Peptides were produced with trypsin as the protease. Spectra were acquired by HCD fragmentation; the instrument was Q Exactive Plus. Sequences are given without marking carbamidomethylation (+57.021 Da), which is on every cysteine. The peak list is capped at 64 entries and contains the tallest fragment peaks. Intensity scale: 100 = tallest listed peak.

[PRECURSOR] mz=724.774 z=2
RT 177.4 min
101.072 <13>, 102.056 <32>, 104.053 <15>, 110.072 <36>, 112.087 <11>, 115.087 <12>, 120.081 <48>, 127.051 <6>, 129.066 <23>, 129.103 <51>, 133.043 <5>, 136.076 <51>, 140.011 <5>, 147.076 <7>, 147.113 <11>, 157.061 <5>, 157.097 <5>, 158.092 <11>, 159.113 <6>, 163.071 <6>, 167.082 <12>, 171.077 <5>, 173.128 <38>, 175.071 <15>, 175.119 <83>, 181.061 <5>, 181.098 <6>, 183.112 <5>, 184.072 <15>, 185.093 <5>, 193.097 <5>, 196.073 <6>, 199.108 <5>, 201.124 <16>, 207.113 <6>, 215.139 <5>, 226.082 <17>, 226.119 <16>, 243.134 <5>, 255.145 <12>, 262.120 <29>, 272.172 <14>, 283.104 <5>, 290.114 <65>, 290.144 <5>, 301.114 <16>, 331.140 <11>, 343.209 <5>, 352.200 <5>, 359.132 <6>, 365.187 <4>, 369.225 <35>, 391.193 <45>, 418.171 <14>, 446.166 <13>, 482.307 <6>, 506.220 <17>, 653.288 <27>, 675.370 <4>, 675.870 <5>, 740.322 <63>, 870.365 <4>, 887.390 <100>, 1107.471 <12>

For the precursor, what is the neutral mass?
1447.533 Da, calculated as (m/z − 1.00728) × 2.

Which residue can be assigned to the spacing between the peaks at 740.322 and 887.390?
Spacing 147.068 -> phenylalanine (F), residue mass 147.068.

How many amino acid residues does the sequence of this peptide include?
It contains 12 residues.

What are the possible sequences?
SSS[Phospho]GYFSFDTDR
Reliability: 0.90
Not ruled out: none

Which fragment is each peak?
m/z 112.087: imm R-NH3
m/z 120.081: imm F
m/z 136.076: imm Y
m/z 147.076: a2
m/z 157.061: b2-H2O
m/z 158.092: y1-NH3
m/z 175.071: b2
m/z 175.119: y1
m/z 290.144: y2
m/z 301.114: b4-H3PO4
m/z 391.193: y3
m/z 506.220: y4
m/z 653.288: y5
m/z 740.322: y6
m/z 870.365: y7-NH3
m/z 887.390: y7
m/z 1107.471: y9